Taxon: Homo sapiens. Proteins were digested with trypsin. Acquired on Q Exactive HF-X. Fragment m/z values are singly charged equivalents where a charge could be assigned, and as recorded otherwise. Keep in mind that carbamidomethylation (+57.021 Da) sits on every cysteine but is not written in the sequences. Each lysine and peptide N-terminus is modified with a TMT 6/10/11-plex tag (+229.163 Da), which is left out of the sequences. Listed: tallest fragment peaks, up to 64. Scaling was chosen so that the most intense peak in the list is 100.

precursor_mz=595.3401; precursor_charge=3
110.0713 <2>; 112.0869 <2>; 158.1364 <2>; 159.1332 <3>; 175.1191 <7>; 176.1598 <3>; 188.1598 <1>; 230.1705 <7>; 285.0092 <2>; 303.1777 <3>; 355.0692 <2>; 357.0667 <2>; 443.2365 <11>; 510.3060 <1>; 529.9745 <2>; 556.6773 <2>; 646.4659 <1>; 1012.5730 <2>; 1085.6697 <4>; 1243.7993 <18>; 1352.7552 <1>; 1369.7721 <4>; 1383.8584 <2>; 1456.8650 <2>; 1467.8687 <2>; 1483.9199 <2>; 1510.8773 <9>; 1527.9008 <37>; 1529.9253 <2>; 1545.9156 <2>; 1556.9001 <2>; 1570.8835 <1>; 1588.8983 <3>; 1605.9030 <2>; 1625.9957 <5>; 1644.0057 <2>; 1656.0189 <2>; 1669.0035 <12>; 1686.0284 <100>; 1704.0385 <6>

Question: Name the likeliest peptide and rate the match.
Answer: SKPKDAS[Phospho]QR (prob. 99%)

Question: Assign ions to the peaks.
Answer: 112.0869: Imm-R-NH3, 175.1191: y1+, 230.1705: cleaved tag, 303.1777: y2+, 443.2365: y4-H3PO4+, 646.4659: a2+, 1012.5730: y7-H3PO4+, 1243.7993: b5+, 1383.8584: b7-H3PO4+

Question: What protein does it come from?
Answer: Proto-oncogene tyrosine-protein kinase Src (SRC, P12931), residues 6 to 14.

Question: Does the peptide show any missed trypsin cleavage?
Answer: 1 in total, after K4.